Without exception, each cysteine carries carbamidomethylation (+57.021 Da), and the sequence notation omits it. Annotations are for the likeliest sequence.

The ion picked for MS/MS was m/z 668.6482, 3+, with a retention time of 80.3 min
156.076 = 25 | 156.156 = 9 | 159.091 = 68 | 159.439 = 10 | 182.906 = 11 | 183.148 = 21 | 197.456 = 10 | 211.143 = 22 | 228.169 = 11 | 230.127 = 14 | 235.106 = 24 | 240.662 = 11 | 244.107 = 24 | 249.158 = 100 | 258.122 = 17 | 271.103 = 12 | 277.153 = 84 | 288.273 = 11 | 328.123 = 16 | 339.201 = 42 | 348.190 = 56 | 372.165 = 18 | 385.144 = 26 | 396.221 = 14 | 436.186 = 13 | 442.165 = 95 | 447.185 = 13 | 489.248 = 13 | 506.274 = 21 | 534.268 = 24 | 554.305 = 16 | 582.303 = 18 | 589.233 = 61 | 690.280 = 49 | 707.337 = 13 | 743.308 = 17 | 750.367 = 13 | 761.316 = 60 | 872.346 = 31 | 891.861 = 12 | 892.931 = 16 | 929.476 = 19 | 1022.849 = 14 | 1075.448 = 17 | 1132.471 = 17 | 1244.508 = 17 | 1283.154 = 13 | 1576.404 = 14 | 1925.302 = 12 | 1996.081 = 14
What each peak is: {"y1": 156.076, "y2": 271.103, "y3": 328.123, "y4": 385.144, "y5": 442.165, "y6": 589.233, "y7": 690.280, "y8": 761.316, "y10": 1075.448, "y11": 1132.471, "b2": 277.153, "b3": 348.190, "b4": 534.268, "b8": 929.476, "y8-H2O": 743.308, "y9-NH3": 872.346, "y9-H2O++": 436.186, "a2": 249.158, "a4": 506.274, "internal-PL-CO": 183.148, "internal-PL": 211.143, "internal-AW-CO": 230.127, "internal-GW": 244.107, "internal-AW": 258.122, "internal-PLQ": 339.201, "internal-QGW": 372.165, "internal-PLQG": 396.221, "internal-PLQGW": 582.303, "imm W": 159.091}
Leading candidate: YIAWPLQGWQATFGGGDH
Posterior probability: 99%
Modifications: none
Calculated monoisotopic mass: 2002.9326 Da
Precursor mass error: -4.9 ppm
Share of listed intensity explained: 78%
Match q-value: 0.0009
Protein match: Glutathione S-transferase class-mu 26 kDa isozyme (P08515)
Residues: 198-215
Precursor neutral mass: 2002.923 Da
Cleavage: one end was not made by the enzyme

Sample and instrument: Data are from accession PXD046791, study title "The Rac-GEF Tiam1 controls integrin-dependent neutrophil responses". Taxonomy: Mus musculus. Sample conditions: material: neutrophils; treatment: fMLP; bait GST-Rac1-G15A; extract: GST-Rac1-G15A pull-down, high-pH reversed-phase fractions. The protein sample was treated with trypsin for digestion. Measured on Orbitrap Fusion Lumos (HCD).